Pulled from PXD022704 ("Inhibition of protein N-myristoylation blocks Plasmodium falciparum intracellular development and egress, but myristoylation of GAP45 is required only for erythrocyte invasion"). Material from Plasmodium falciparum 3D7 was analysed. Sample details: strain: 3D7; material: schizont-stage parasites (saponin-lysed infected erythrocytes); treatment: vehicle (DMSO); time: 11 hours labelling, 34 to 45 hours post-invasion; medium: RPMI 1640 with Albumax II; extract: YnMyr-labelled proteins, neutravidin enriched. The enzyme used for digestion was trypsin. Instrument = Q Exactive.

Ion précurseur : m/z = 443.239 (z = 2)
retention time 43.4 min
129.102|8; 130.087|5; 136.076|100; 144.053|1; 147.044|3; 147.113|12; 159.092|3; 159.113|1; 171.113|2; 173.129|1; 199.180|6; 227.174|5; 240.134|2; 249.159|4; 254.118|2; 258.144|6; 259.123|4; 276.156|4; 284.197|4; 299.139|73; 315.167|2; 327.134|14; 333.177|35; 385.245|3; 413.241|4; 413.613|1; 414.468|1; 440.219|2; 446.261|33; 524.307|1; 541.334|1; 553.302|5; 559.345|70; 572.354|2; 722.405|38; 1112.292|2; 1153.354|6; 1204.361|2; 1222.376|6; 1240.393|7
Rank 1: YYLLGEK (confidence 99%)
PTMs: none; Chemical formula: C43H64N8O12; Bond coverage: 6 of 6; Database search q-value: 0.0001; Protein match: Apical sushi protein (PF3D7_0405900, Q8I1W9); Location: 647-653; Taxon: Plasmodium falciparum; Measured neutral mass: 884.463 Da; Order not fixed by the main ion series: none
Ions assigned: {"y1-H2O": 129.102, "y1-NH3": 130.087, "Imm-Y": 136.076, "y1": 147.113, "LG internal": 171.113, "LL-CO internal": 199.180, "LL internal": 227.174, "y2-H2O": 258.144, "y2": 276.156, "LLG internal": 284.197, "a2": 299.139, "y3-H2O": 315.167, "b2": 327.134, "y3": 333.177, "LLGE internal": 413.241, "b3": 440.219, "y4": 446.261, "y5-H2O": 541.334, "b4": 553.302, "y5": 559.345, "y6": 722.405}